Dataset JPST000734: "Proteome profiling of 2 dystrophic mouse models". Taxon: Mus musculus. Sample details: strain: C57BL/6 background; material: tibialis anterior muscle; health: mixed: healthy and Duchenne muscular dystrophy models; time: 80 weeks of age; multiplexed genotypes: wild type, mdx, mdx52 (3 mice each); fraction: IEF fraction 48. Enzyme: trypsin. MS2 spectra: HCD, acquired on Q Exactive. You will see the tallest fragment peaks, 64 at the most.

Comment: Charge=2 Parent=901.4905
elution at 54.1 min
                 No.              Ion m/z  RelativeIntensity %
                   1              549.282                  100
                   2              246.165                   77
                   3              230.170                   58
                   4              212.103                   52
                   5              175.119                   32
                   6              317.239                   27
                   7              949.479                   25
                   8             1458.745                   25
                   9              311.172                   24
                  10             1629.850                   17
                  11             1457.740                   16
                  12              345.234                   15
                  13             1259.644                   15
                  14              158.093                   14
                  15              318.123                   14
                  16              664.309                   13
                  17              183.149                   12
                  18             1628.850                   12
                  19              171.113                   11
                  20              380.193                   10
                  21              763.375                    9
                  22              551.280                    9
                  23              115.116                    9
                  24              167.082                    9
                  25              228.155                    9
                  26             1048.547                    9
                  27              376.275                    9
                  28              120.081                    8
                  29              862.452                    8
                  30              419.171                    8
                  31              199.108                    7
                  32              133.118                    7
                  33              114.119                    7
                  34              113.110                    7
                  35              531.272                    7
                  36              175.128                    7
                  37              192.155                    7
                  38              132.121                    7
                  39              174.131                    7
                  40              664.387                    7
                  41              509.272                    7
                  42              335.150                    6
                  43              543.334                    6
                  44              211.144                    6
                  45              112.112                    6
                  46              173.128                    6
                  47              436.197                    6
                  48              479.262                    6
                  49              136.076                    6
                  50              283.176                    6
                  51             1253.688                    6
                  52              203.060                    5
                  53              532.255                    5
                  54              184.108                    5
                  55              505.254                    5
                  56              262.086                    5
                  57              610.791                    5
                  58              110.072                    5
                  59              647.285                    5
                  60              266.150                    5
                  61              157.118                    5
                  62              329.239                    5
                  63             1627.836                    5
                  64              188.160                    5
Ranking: unassigned
Neutral mass: 1800.966 Da